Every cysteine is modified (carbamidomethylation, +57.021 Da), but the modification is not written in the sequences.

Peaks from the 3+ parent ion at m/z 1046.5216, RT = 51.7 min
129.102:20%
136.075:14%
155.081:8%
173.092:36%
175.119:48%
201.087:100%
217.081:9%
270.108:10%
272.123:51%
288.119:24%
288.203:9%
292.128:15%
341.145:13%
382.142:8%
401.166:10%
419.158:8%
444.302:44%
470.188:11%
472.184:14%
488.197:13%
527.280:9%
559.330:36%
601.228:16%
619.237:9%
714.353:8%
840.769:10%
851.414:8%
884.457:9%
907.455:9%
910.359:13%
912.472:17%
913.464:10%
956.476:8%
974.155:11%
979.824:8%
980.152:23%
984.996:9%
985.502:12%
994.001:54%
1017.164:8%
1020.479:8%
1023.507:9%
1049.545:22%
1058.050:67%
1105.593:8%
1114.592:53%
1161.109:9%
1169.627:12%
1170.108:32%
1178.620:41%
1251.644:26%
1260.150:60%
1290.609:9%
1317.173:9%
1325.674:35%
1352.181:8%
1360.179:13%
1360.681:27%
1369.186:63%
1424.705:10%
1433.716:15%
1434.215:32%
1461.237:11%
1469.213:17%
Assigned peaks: 136.08 is Imm-Y, 173.09 is a2, 175.12 is y1, 201.09 is b2, 217.08 is int. ES, 270.11 is int. AES-H2O, 272.12 is b3, 288.12 is int. AES, 292.13 is int. YQ, 382.14 is int. SMY, 401.17 is b4, 419.16 is int. AESM, 444.30 is y3, 470.19 is b5-H2O, 488.20 is b5, 527.28 is y9++, 559.33 is y4, 601.23 is b6-H2O, 619.24 is b6, 714.35 is y6-NH3, 851.41 is y7-NH3, 910.36 is b8, 912.47 is y16++, 979.82 is y25+++, 980.15 is y25+++ isotope, 985.00 is y17-H2O++, 985.50 is y17-H2O++ isotope, 994.00 is y17++, 1049.55 is y18-NH3++, 1058.05 is y18++, 1105.59 is y19-H2O++, 1114.59 is y19++, 1170.11 is y20-NH3++, 1178.62 is y20++, 1251.64 is y21-NH3++, 1260.15 is y21++, 1325.67 is y22++, 1360.18 is y23-H2O++, 1360.68 is y23-NH3++, 1369.19 is y23++, 1424.71 is y24-H2O++, 1433.72 is y24++, 1434.22 is y24++ isotope
Proposed sequence: AEAESMYQIKYEELQSLAGKHGDDLRR
Estimated confidence: highly likely, 90%
Runners-up: -
Monoisotopic mass: 3136.5248 Da; Explained intensity: 84%; Protein match: Keratin, type II cytoskeletal 8 (KRT8, P05787); Protein positions: 276-302; Organism: Homo sapiens

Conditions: Species sampled: Homo sapiens. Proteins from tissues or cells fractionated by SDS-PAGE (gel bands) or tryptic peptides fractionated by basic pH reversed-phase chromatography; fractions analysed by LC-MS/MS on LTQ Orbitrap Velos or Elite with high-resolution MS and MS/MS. Conditions of this sample: clinical group: histologically normal; time: fetal; material: ovary; extract: basic reversed-phase peptide fractionation; method: basic reversed-phase fractionation, LTQ Orbitrap Elite; fraction: 24. Proteolysis: trypsin. Spectra were acquired by HCD fragmentation.